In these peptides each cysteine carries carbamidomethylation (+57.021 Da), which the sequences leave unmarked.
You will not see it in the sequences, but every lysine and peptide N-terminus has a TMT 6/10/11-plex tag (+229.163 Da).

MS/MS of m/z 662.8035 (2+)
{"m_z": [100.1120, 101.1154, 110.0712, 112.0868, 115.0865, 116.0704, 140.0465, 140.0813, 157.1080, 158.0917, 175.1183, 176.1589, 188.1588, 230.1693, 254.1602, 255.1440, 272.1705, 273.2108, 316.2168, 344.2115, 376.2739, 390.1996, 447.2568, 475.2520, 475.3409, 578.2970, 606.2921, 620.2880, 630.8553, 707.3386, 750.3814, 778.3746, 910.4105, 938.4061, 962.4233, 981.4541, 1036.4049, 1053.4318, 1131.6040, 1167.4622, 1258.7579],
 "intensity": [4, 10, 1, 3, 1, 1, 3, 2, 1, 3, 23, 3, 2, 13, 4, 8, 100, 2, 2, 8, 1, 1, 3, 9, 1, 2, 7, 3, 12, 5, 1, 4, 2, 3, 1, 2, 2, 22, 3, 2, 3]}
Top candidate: NMMTACDPR
Reliability: confident
Modified residues: only the fixed ones; Formula: C49[13C]4H90N15[15N]O17S3; Precursor error: -0.9 ppm; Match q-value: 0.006; Observed mass: 1323.592 Da
Peak labels: 112.0868 = imm(R-NH3), 157.1080 = y1-H2O, 158.0917 = y1-NH3, 175.1183 = y1, 230.1693 = cleaved tag, 254.1602 = y2-H2O, 255.1440 = y2-NH3, 272.1705 = y2, 316.2168 = a1, 344.2115 = b1, 447.2568 = a2, 475.2520 = b2, 578.2970 = a3, 606.2921 = b3, 707.3386 = b4, 750.3814 = a5, 778.3746 = b5, 910.4105 = a6, 938.4061 = b6, 1036.4049 = b7-NH3, 1053.4318 = b7

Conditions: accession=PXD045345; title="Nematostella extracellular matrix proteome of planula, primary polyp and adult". Sample species: Nematostella vectensis. Sample conditions: material: decellularized mesoglea (extracellular matrix). Proteolysis: trypsin. Run on Q Exactive.